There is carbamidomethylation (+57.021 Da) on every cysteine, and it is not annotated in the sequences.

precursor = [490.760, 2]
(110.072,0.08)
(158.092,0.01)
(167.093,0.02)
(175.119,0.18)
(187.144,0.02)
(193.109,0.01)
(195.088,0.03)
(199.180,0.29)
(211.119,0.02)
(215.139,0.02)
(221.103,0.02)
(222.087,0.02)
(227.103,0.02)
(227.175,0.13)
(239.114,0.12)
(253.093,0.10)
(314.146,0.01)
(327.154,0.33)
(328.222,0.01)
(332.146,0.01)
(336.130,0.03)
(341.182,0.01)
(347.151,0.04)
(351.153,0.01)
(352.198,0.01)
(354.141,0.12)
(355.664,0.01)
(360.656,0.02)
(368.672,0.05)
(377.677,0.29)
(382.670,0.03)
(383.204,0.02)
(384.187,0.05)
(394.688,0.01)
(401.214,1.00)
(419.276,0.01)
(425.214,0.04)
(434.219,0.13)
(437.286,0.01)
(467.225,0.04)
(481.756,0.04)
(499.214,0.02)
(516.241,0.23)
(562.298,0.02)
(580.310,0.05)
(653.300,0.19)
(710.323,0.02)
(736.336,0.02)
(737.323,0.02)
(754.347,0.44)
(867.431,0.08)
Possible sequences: {"ILTHDPER": "99%"}
Calculated monoisotopic mass: 979.5087 Da; Explained intensity: 94%; Cleavages seen: 6 of 7; Protein: D-amino-acid oxidase (DAO, P14920); Organism: Homo sapiens; Measured neutral mass: 979.505 Da; Order not shown by the fragments: P6-E7
Fragment annotation:
110.072  immonium H
158.092  y1-NH3
175.119  y1
187.144  internal-LT-CO
199.180  a2
211.119  internal-TH-CO
215.139  internal-LT
221.103  internal-TH-H2O
227.103  internal-PE
227.175  b2
239.114  internal-TH
253.093  internal-HD
327.154  y5++
328.222  b3
336.130  internal-THD-H2O
352.198  internal-LTH
354.141  internal-THD
368.672  y6-H2O++
377.677  y6++
383.204  y3-H2O
384.187  y3-NH3
401.214  y3
425.214  y7-H2O++
434.219  y7++
467.225  internal-LTHD
481.756  p-H2O++
499.214  y4-NH3
516.241  y4
562.298  b5-H2O
580.310  b5
653.300  y5
736.336  y6-H2O
737.323  y6-NH3
754.347  y6
867.431  y7

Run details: The sample derives from Homo sapiens. Fragmented using HCD.